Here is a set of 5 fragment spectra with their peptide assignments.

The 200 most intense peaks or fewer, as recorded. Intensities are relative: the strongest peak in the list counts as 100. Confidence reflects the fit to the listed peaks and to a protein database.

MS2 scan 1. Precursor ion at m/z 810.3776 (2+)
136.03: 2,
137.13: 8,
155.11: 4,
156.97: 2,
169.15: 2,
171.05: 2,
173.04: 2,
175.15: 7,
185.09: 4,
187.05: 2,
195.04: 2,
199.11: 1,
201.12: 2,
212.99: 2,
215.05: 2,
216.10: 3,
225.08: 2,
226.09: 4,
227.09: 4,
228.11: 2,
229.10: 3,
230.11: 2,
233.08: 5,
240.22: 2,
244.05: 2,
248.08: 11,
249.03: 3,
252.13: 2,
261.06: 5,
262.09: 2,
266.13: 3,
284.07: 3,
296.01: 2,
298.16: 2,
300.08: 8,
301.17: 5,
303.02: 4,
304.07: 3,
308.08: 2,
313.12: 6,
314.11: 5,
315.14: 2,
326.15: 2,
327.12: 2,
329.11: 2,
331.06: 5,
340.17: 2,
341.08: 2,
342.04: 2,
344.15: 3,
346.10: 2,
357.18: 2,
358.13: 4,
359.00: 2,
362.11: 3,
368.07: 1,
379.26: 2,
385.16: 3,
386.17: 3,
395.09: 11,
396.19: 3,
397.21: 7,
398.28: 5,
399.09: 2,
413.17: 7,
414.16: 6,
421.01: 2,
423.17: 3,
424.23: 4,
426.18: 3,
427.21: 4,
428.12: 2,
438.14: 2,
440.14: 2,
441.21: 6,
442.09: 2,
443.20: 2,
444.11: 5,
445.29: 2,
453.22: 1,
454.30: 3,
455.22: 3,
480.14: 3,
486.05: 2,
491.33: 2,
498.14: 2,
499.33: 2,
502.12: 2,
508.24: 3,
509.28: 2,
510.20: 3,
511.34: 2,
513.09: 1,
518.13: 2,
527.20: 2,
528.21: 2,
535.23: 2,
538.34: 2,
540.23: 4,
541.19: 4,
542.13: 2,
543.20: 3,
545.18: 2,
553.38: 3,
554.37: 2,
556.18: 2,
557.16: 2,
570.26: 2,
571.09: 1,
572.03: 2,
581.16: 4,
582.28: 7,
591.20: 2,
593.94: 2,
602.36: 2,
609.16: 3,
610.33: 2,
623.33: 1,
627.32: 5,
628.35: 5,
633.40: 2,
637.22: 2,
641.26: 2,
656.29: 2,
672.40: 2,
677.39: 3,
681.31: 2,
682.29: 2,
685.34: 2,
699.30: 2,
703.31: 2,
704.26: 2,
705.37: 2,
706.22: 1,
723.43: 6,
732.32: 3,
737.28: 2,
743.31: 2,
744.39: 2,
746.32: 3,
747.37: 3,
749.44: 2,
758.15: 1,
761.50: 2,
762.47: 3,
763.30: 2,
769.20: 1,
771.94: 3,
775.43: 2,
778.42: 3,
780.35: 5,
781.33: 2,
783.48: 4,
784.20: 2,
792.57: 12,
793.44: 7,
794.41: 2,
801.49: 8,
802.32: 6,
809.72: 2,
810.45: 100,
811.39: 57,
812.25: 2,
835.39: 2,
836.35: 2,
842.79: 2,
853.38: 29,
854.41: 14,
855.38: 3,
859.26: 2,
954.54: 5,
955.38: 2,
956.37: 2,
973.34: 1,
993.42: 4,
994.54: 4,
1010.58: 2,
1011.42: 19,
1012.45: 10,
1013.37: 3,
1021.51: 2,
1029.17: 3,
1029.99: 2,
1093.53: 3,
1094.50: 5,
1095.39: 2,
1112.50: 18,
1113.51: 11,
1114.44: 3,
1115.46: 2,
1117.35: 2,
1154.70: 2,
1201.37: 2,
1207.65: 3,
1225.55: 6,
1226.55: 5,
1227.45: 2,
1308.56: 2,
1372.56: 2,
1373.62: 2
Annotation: 155.11 [y1]; 226.09 [y2]; 313.12 [y3]; 441.21 [y4]; 540.23 [y5]; 627.32 [y6]; 853.38 [y8]; 427.21 [y8(2+)]; 954.54 [y9]; 1011.42 [y10]; 1112.50 [y11]; 1225.55 [y12]; 1372.56 [y13]; 248.08 [b2]; 395.09 [b3]; 508.24 [b4]; 609.16 [b5]; 423.17 [y4-H2O]; 835.39 [y8-H2O]; 1094.50 [y11-H2O]; 591.20 [b5-H2O]; 480.14 [a4]; 581.16 [a5]; 801.49 [parent-H2O(2+)]; 396.19 [b3 13C]; 442.09 [y4 13C]; 854.41 [y8 13C]; 955.38 [y9 13C]; 1012.45 [y10 13C]; 1113.51 [y11 13C]; 1226.55 [y12 13C]; 1373.62 [y13 13C]
Best candidate: SC(cam)M(ox)LTGTPESVQSAK(+8)
Reliability: near certain, 99%
Molecular formula: C58[13C]6H110N16[15N]2O26S2

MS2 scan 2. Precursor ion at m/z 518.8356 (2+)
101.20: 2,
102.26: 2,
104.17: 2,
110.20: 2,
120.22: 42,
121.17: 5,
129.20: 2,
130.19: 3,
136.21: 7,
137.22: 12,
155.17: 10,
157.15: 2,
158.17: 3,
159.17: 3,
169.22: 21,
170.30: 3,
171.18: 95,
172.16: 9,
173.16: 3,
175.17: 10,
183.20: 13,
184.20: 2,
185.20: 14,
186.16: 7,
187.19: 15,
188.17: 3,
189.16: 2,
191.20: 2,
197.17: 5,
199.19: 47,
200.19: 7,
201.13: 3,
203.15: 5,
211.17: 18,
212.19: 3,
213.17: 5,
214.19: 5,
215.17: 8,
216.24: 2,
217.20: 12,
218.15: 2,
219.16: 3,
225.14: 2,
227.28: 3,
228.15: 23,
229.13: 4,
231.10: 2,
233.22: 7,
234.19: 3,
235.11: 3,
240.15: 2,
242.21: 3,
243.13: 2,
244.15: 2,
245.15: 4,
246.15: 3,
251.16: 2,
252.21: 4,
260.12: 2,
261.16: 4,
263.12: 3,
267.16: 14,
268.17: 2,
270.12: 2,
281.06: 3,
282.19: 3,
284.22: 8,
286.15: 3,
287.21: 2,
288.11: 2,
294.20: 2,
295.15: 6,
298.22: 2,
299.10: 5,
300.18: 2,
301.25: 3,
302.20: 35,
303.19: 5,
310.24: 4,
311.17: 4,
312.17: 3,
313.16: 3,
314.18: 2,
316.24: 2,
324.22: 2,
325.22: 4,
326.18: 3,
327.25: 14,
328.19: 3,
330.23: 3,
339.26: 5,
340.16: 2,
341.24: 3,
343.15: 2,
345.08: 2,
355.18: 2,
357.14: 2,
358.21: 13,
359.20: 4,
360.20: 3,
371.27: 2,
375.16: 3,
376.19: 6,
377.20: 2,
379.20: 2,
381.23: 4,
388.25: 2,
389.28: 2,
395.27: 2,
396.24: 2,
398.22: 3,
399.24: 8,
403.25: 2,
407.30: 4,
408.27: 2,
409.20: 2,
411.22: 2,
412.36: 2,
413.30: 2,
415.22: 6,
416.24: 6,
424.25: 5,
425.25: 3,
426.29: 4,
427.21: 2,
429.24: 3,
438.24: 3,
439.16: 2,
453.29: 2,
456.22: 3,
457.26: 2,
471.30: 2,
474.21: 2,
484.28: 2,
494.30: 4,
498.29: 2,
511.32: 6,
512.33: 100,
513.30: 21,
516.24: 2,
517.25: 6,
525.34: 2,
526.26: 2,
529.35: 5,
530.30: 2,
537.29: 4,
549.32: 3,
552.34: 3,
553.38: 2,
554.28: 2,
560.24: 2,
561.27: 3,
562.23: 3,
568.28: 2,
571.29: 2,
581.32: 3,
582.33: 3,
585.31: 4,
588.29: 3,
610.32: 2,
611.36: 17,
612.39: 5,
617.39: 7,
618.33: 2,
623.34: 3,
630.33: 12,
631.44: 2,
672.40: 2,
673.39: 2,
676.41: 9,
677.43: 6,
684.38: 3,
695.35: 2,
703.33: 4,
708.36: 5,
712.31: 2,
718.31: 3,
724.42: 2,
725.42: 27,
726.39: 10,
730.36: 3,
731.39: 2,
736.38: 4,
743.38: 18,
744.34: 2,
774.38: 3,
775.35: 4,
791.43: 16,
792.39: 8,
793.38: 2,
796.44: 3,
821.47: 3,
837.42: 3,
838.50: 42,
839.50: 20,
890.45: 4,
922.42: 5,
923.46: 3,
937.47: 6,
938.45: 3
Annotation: 155.17 [y1]; 302.20 [y2]; 415.22 [y3]; 512.33 [y4]; 611.36 [y5]; 725.42 [y6]; 838.50 [y7]; 199.19 [b2]; 426.29 [b4]; 525.34 [b5]; 294.20 [b3-H2O]; 171.18 [a2]; 284.22 [a3 or y2-H2O]; 120.22 [imm. F]; 513.30 [y4 13C]; 612.39 [y5 13C]; 726.39 [y6 13C]; 839.50 [y7 13C]
Best candidate: VVINVPIFK(+8)
Reliability: near certain, 99%
Molecular formula: C45[13C]6H85N9[15N]2O11

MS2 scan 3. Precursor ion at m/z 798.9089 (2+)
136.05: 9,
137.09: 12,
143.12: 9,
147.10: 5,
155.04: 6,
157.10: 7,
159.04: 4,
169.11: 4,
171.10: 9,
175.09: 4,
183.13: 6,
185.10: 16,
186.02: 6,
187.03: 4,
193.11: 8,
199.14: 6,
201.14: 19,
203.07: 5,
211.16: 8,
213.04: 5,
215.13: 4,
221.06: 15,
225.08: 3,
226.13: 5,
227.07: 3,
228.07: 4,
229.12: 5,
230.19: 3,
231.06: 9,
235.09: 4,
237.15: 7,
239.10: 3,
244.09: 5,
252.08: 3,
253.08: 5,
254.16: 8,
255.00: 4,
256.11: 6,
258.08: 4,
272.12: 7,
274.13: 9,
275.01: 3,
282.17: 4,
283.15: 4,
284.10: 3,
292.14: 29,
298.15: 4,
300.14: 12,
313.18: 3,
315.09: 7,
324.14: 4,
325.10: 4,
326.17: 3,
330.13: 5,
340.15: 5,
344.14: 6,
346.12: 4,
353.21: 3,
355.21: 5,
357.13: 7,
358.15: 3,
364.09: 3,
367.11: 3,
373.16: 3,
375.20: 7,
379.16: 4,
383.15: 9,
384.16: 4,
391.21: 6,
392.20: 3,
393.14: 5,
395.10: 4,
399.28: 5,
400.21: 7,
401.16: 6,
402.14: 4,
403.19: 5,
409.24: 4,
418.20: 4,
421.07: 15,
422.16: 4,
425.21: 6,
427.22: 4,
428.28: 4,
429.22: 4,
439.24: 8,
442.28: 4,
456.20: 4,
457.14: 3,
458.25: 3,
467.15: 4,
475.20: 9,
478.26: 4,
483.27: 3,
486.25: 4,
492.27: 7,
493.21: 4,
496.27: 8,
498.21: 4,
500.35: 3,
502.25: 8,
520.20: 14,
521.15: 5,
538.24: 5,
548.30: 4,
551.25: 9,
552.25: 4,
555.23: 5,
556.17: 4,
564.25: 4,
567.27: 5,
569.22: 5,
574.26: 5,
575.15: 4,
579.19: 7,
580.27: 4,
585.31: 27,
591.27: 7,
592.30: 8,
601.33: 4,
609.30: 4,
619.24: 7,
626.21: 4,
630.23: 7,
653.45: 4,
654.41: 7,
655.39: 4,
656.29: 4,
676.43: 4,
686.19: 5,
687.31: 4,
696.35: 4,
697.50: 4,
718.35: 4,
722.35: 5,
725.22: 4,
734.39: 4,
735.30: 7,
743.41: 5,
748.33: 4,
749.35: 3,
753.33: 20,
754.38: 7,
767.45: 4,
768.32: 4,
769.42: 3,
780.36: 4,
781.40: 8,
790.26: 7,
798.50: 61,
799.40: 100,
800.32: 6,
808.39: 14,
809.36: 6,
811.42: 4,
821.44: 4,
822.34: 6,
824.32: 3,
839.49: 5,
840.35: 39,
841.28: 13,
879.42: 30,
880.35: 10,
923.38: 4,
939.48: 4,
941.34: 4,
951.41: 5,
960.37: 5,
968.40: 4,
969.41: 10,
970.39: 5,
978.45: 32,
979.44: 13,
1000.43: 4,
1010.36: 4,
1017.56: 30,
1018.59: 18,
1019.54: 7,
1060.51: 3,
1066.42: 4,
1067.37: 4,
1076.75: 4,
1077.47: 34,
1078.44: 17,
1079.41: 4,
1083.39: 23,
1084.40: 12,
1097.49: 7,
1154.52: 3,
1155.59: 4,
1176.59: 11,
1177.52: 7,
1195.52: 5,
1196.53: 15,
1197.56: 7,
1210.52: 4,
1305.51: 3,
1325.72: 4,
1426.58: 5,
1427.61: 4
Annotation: 155.04 [y1]; 391.21 [y3]; 478.26 [y4]; 592.30 [y5]; 808.39 [y7]; 879.42 [y8]; 978.45 [y9]; 1077.47 [y10]; 1176.59 [y11]; 221.06 [b2]; 421.07 [b4]; 520.20 [b5]; 619.24 [b6]; 718.35 [b7]; 137.09 [y1-H2O]; 373.16 [y3-H2O]; 574.26 [y5-H2O]; 203.07 [b2-H2O]; 193.11 [a2]; 393.14 [a4]; 591.27 [a6]; 274.13 [y2-H2O or b3-H2O]; 292.14 [b3 or y2]; 136.05 [imm. Y]; 422.16 [b4 13C]; 521.15 [b5 13C]; 809.36 [y7 13C]; 880.35 [y8 13C]; 979.44 [y9 13C]; 1078.44 [y10 13C]; 1177.52 [y11 13C]
Best candidate: GYAEVVVASENSVHK(+8)
Reliability: near certain, 99%
Molecular formula: C63[13C]6H109N17[15N]2O24

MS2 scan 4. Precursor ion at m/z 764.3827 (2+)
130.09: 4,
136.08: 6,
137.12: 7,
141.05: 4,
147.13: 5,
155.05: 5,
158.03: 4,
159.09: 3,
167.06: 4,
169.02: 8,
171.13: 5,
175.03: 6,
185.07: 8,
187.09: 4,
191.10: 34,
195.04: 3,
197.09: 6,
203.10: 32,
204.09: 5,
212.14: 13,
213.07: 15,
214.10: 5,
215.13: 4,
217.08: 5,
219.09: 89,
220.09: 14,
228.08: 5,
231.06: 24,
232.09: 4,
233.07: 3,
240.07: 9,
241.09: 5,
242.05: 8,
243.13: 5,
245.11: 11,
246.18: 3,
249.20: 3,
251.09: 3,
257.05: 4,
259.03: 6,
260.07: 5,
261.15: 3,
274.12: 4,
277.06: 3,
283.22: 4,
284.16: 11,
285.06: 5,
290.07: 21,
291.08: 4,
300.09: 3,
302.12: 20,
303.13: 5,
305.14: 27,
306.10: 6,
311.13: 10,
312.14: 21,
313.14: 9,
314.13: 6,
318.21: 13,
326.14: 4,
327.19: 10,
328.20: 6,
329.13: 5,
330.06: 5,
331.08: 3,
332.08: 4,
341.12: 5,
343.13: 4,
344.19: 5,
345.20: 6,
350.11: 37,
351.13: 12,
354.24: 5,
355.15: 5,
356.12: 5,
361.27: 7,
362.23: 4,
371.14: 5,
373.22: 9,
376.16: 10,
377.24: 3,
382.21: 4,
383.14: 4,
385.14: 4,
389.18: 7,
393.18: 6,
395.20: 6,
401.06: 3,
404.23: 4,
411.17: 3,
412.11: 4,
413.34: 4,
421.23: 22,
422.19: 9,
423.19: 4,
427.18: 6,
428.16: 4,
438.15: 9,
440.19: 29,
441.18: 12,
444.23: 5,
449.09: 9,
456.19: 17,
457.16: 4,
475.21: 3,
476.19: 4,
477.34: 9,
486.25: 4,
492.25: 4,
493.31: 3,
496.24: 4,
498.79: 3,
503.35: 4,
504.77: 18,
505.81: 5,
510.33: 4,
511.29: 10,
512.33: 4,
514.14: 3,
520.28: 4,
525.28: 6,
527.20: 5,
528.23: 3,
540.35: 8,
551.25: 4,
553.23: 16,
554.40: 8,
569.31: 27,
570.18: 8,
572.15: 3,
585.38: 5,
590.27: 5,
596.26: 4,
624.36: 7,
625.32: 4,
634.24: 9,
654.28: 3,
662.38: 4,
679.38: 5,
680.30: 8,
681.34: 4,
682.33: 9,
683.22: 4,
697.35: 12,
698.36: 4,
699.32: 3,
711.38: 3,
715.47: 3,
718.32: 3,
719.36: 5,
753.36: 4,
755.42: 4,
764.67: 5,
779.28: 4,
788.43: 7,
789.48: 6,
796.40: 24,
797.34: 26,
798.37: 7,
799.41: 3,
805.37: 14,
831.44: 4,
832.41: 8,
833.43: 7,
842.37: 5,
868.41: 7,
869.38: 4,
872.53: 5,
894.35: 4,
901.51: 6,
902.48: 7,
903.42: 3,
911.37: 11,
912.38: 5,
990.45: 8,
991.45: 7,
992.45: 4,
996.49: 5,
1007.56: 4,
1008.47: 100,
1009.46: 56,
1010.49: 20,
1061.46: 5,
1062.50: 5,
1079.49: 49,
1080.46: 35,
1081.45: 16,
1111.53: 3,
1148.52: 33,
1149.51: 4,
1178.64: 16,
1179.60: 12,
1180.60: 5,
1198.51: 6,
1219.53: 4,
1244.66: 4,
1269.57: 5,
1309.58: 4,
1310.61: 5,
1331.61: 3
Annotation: 155.05 [y1]; 212.14 [y2]; 327.19 [y3]; 456.19 [y4]; 569.31 [y5]; 697.35 [y6]; 796.40 [y7]; 911.37 [y8]; 1008.47 [y9]; 504.77 [y9(2+)]; 1079.49 [y10]; 1178.64 [y11]; 219.09 [b2]; 350.11 [b3]; 449.09 [b4]; 520.28 [b5]; 831.44 [b8]; 137.12 [y1-H2O]; 438.15 [y4-H2O]; 551.25 [y5-H2O]; 680.30 [y6-NH3]; 990.45 [y9-H2O]; 1061.46 [y10-H2O]; 1062.50 [y10-NH3]; 332.08 [b3-H2O]; 191.10 [a2]; 421.23 [a4]; 492.25 [a5]; 351.13 [b3 13C]; 457.16 [y4 13C]; 570.18 [y5 13C]; 681.34 [y6-NH3 13C]; 698.36 [y6 13C]; 912.38 [y8 13C]; 1009.46 [y9 13C]; 1080.46 [y10 13C]; 1179.60 [y11 13C]
Best candidate: FAMVAPDVQIEDGK(+8)
Reliability: near certain, 99%
Molecular formula: C61[13C]6H106N14[15N]2O22S

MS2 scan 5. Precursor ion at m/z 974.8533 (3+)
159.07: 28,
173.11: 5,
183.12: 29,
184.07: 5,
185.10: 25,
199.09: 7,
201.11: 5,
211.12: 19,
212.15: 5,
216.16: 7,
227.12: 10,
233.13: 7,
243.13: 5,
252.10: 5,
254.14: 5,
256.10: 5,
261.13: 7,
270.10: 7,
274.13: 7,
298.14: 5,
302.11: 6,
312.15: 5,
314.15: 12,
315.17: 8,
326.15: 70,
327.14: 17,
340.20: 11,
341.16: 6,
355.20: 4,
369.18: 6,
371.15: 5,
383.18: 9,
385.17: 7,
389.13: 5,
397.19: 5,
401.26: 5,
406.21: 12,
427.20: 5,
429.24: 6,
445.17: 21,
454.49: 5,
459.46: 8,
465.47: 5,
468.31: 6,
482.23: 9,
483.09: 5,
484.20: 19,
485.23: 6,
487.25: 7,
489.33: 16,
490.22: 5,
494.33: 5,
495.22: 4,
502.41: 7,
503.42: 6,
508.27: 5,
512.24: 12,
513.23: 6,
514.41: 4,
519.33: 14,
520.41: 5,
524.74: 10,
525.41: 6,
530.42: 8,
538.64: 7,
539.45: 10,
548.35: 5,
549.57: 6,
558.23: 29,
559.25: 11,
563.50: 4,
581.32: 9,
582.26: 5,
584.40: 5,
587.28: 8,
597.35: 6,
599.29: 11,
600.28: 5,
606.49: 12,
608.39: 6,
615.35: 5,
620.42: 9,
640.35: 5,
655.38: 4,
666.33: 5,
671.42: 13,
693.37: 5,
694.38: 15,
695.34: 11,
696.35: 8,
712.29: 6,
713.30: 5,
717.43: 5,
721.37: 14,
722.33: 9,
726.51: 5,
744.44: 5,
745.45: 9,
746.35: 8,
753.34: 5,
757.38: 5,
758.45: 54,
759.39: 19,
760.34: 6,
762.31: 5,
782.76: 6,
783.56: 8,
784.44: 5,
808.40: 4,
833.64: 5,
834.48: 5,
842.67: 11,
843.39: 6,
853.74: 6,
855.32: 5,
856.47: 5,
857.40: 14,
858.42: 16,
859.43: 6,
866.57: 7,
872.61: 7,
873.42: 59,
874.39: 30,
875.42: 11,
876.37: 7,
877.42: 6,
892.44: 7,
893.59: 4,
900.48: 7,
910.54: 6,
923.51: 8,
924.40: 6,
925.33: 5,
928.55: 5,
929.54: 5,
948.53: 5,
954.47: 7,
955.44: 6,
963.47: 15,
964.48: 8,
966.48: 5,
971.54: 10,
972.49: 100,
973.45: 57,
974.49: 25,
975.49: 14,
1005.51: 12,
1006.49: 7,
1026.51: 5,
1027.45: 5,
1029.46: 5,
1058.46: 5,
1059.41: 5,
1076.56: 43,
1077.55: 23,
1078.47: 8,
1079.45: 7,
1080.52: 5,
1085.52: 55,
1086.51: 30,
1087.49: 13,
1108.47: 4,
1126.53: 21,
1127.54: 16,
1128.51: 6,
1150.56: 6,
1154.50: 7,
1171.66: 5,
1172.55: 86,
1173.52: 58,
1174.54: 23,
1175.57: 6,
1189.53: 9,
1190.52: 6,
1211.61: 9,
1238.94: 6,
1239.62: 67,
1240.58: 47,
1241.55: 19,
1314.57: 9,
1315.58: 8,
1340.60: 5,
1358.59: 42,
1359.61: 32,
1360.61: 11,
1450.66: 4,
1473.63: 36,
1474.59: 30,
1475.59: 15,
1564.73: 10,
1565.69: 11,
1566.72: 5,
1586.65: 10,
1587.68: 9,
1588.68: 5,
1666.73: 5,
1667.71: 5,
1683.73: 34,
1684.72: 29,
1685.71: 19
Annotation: 185.10 [y1]; 314.15 [y2]; 445.17 [y3]; 558.23 [y4]; 671.42 [y5]; 758.45 [y6]; 873.42 [y7]; 972.49 [y8]; 1085.52 [y9]; 1172.55 [y10]; 1358.59 [y11]; 1473.63 [y12]; 1586.65 [y13]; 1683.73 [y14]; 842.67 [y14(2+)]; 211.12 [b2]; 312.15 [b3]; 383.18 [b4]; 519.33 [b5]; 745.45 [b7]; 858.42 [b8]; 1005.51 [b9]; 1076.56 [b10]; 620.42 [b11(2+)]; 1564.73 [b14]; 1126.53 [b20(2+)]; 855.32 [y7-H2O]; 954.47 [y8-H2O]; 1340.60 [y11-H2O]; 599.29 [b6-NH3]; 183.12 [a2]; 1211.61 [a11]; 1239.62 [b11 or b22(2+)]; 159.07 [imm. W]; 520.41 [b5 13C]; 559.25 [y4 13C]; 600.28 [b6-NH3 13C]; 759.39 [y6 13C]; 859.43 [b8 13C]; 874.39 [y7 13C]; 973.45 [y8 13C]; 1006.49 [b9 13C]; 1077.55 [b10 13C]; 1086.51 [y9 13C]; 1173.52 [y10 13C]; 1359.61 [y11 13C]; 1474.59 [y12 13C]; 1565.69 [b14 13C]; 1587.68 [y13 13C]; 1684.72 [y14 13C]
Best candidate: IPTAK(+8)PELFAYPLDWSIVDSILMER(+10)
Reliability: near certain, 99%
Molecular formula: C124[13C]12H210N24[15N]6O38S

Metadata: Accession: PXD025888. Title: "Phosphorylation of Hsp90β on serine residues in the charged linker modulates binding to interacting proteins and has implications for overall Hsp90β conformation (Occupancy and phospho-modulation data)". The sample derives from Homo sapiens. The mass spectrometer used for acquisition was Orbitrap Fusion. Low-resolution MS/MS; allow 0.5 m/z on fragment masses.